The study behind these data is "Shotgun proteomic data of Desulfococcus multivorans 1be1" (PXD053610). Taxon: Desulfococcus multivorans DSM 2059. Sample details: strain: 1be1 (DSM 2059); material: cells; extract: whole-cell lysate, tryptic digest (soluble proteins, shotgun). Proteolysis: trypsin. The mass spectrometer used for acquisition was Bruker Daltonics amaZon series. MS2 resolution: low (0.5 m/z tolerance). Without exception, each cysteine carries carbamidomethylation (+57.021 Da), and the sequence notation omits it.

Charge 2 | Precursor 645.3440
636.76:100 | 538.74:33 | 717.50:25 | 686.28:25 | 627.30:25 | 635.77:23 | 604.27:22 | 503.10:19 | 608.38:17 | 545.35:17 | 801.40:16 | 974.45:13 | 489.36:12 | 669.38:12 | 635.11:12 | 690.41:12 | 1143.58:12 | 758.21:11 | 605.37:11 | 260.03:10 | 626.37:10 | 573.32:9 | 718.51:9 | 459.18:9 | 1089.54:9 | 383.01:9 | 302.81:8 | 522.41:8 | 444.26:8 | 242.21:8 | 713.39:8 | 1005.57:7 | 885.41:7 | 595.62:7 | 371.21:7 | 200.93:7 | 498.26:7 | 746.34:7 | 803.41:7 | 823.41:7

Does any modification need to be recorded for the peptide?
Nope.

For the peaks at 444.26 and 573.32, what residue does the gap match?
Peak-to-peak difference 129.06; matches glutamate (E), residue mass 129.04.

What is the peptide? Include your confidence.
VTDQEIDTQLK
Match confidence: confident, 99%
Also possible: none found

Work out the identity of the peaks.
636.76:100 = p-H2O²⁺ | 538.74:33 = unassigned | 717.50:25 = y6 | 686.28:25 = b6 | 627.30:25 = unassigned | 635.77:23 = unassigned | 604.27:22 = y5 | 503.10:19 = unassigned | 608.38:17 = unassigned | 545.35:17 = y9²⁺ or a5 | 801.40:16 = b7 | 974.45:13 = y8 | 489.36:12 = y4 | 669.38:12 = b6-NH3 | 635.11:12 = unassigned | 690.41:12 = unassigned | 1143.58:12 = b10 | 758.21:11 = unassigned | 605.37:11 = y5 iso1 | 260.03:10 = y2 | 626.37:10 = unassigned | 573.32:9 = b5 | 718.51:9 = y6 iso1 | 459.18:9 = unassigned | 1089.54:9 = y9 | 383.01:9 = unassigned | 302.81:8 = y5²⁺ | 522.41:8 = unassigned | 444.26:8 = b4 | 242.21:8 = y2-H2O | 713.39:8 = unassigned | 1005.57:7 = unassigned | 885.41:7 = b8-NH3 | 595.62:7 = y10²⁺ | 371.21:7 = y3-NH3 | 200.93:7 = b2 | 498.26:7 = unassigned | 746.34:7 = unassigned | 803.41:7 = unassigned | 823.41:7 = unassigned

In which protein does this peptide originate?
Trigger factor (tig, S7UND9), residues 132 to 142.

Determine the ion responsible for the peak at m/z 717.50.
It is y6 at m/z 717.50: the last 6 residues (IDTQLK), charge 1+.